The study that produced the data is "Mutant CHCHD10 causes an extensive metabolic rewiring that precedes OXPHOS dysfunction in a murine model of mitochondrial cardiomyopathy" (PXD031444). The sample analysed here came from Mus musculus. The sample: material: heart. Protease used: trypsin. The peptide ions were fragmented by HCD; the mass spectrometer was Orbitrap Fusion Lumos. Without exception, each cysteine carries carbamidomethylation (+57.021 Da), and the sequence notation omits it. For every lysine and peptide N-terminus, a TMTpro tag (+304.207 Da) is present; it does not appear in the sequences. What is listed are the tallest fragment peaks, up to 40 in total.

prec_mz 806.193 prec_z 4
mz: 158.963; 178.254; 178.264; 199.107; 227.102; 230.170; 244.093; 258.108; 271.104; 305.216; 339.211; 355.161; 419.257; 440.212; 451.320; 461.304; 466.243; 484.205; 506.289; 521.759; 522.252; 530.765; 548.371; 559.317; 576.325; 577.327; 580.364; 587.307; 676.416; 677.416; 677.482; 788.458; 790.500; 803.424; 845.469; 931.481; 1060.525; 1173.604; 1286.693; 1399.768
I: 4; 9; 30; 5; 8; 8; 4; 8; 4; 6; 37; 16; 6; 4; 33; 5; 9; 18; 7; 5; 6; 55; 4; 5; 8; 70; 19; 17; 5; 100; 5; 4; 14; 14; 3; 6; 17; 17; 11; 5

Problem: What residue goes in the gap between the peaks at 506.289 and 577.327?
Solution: The gap comes to 71.038. The residue that fits is alanine (A), residue mass 71.037.

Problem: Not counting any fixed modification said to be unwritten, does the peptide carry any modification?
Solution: No, none.

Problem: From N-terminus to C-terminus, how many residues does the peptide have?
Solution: 24 residues long.

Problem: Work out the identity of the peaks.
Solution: y1 +K 451.320; y2 +E 580.364; y3 +P 677.416; y3^2+ 339.211; y4 +L 790.500; b1 +N 419.257; b2 +S 506.289; b3 +A 577.327; b5 +PE 803.424; b6 +Q 931.481; b7 +E 1060.525; b8 +L 1173.604; b9 +L 1286.693; b10 +L 1399.768; b3-H2O 559.317; int(PE-CO) 199.107; int(PE) 227.102; int(QD) 244.093; int(EQ) 258.108; int(PEQ) 355.161; int(PEQE) 484.205; cleaved tag 305.216

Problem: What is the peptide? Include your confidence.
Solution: NSAPEQELLLQDTTSVSNSLLPEK
Match confidence: near certain

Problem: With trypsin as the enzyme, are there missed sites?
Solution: No site was missed.

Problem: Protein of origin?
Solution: Glucose-fructose oxidoreductase domain-containing protein 1 (Gfod1, Q3UHD2), residues 270 to 293.